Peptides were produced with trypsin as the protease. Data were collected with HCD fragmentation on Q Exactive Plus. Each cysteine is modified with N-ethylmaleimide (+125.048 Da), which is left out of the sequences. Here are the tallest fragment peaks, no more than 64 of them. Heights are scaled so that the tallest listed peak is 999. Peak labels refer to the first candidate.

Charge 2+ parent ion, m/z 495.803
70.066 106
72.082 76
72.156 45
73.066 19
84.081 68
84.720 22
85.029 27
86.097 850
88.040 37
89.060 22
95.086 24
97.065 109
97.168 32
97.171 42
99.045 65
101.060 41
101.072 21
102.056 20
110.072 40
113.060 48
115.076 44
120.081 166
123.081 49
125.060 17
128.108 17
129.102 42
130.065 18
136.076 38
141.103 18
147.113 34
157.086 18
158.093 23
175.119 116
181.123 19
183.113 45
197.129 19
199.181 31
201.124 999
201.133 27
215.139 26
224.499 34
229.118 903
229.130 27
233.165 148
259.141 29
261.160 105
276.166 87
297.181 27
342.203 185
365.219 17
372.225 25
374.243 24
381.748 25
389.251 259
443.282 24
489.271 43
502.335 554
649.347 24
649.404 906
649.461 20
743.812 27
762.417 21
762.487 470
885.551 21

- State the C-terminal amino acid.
  Arginine, written R.

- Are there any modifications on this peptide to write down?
  No reportable modification.

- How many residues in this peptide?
  Length: 8 residues.

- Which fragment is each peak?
  m/z 175.119: y_1 +R
m/z 276.166: y_2 +T
m/z 389.251: y_3 +L
m/z 502.335: y_4 +I
m/z 649.404: y_5 +F
m/z 762.487: y_6 +L
m/z 381.748: y_6²⁺
m/z 229.118: b_2 +DL
m/z 342.203: b_3 +L
m/z 489.271: b_4 +F
m/z 158.093: y_1-NH3
m/z 259.141: y_2-NH3
m/z 372.225: y_3-NH3
m/z 88.040: a_1
m/z 201.124: a_2
m/z 197.129: internal LT-H2O
m/z 215.139: internal LT
m/z 233.165: internal LF-CO
m/z 261.160: internal LF
m/z 374.243: internal LLF
m/z 86.097: Imm-L/I
m/z 120.081: Imm-F

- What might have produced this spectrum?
  DLLFILTR
Conf.: almost certain, 99%

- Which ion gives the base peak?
  m/z 201.124 = a_2; the first 2 residues (DL), charge 1+, minus CO.

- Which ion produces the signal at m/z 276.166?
  m/z 276.166 = y_2; the last 2 residues (TR), charge 1+.

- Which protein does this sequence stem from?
  DNA damage-binding protein 1 (pic, Q9XYZ5), residues 75 to 82.

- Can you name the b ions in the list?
  b2, b3 and b4.